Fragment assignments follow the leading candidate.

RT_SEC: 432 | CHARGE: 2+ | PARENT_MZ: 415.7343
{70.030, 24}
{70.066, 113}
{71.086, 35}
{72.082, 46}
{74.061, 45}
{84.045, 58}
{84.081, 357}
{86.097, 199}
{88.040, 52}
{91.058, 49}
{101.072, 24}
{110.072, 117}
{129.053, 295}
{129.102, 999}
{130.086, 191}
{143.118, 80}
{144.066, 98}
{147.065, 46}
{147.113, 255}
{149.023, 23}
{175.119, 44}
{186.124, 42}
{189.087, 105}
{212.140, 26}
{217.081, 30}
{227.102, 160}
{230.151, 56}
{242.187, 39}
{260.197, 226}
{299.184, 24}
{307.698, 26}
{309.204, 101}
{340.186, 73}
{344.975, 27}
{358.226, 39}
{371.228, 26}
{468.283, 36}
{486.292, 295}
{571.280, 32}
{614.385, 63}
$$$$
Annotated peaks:
- 147.113: y1 +K
- 260.197: y2 +L
- 486.292: y4 +PE
- 614.385: y5 +K
- 307.698: y5++
- 358.226: y6++ +T
- 217.081: b2 +DT
- 129.102: y1-H2O
- 130.086: y1-NH3
- 242.187: y2-H2O
- 371.228: y3-H2O
- 468.283: y4-H2O
- 299.184: y5-NH3++
- 88.040: a1
- 189.087: a2
- 340.186: int PEL
- 70.066: Imm-P
- 74.061: Imm-T
- 84.045: Imm-E-H2O
- 84.081: Imm-K-NH3
- 86.097: Imm-L/I
Suggested sequence: DTKPELK, 0.99
Modified residues: none
Molecular formula: C36H63N9O13
Monoisotopic mass: 829.4545 Da
Precursor mass error: -0.6 ppm
Share of listed intensity explained: 71%
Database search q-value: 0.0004
Protein match: Microtubule-associated protein 1A (MAP1A, P78559)
Species: Homo sapiens
Neutral mass: 829.454 Da
Residues whose order the peaks leave open: P4-E5

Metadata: Source organism: Homo sapiens. Sample details: material: nuclear extract of leukemia cells; extract: BRD4 immunopurification, on-bead digest. For digestion, trypsin was used. Mass spectrometer: Q Exactive. Fragmentation method: HCD.